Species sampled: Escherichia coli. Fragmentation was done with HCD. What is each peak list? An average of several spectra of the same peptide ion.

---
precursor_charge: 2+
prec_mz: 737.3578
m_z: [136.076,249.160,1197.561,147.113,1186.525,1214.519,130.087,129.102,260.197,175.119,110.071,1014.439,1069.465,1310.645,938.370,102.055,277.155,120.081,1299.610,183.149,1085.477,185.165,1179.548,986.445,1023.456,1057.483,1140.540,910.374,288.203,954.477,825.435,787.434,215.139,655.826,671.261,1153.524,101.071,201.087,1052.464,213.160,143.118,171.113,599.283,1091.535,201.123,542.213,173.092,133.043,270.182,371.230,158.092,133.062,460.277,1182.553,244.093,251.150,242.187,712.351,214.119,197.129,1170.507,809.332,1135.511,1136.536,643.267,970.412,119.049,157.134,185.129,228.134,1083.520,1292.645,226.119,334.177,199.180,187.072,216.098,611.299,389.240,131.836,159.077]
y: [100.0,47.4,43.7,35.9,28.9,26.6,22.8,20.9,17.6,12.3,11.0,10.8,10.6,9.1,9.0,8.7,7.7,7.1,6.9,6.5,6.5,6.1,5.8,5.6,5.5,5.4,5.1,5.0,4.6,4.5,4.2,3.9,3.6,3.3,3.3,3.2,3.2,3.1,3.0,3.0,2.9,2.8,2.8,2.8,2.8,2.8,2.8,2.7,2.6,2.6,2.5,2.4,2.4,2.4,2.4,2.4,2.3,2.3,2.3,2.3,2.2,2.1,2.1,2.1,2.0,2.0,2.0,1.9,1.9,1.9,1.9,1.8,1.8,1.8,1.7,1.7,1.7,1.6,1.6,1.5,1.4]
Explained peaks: 102.055 (imm E) | 129.102 (y_1-H2O) | 130.087 (y_1-NH3) | 136.076 (imm Y) | 143.118 (int. LG-CO) | 147.113 (y_1) | 159.077 (int. GE-CO) | 171.113 (int. LG) | 173.092 (int. AE-CO) | 187.072 (int. GE) | 197.129 (int. LT-H2O) | 201.087 (int. AE) | 215.139 (int. LT) | 228.134 (int. LGG) | 242.187 (y_2-H2O) | 244.093 (int. GGE) | 249.160 (a_2) | 260.197 (y_2) | 277.155 (b_2) | 334.177 (b_3) | 371.230 (y_3-H2O) | 389.240 (y_3) | 460.277 (y_4) | 599.283 (y_11 2+) | 611.299 (y_5) | 655.826 (y_12 2+) | 712.351 (y_6) | 825.435 (y_7) | 954.477 (y_8) | 986.445 (a_9) | 1014.439 (b_9) | 1057.483 (a_10) | 1083.520 (y_9) | 1085.477 (b_10) | 1140.540 (y_10) | 1179.548 (y_11-H2O) | 1186.525 (a_11) | 1197.561 (y_11) | 1214.519 (b_11) | 1292.645 (y_12-H2O) | 1310.645 (y_12)
Peptide call: YLGGEELTEAEIK with a sodium ion in place of a proton (+21.982 Da) (unlocalised) (almost certain, 99%)
From protein: Elongation factor G (fusA, P0A6M8)
Location: 237-249
Protein's organism: Escherichia coli